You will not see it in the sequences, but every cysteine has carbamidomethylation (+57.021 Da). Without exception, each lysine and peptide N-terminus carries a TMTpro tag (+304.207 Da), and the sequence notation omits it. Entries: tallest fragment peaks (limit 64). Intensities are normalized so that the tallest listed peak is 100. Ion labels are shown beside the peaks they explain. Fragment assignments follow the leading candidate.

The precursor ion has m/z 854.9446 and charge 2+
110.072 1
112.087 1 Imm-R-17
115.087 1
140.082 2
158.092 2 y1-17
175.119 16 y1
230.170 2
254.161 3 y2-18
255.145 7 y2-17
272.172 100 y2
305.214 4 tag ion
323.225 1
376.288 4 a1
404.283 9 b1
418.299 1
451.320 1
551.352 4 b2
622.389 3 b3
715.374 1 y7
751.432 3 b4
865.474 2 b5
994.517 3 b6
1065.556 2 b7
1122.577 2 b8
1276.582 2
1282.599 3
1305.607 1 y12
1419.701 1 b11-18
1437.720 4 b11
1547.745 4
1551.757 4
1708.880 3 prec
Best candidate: VFAENQ(deam)AGLSDPR
Confidence in the match: high
Theoretical neutral mass: 1707.8753 Da
Share of listed intensity explained: 88%
Backbone bonds with an ion: 10 of 12
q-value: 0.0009
Organism: Homo sapiens
Order not fixed by the main ion series: L9-D11

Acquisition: The sample was obtained from Homo sapiens. The digest was prepared with trypsin. Measurements were performed with Q Exactive HF-X as the instrument. The software merged each recognised isotope cluster into one peak at charge 1.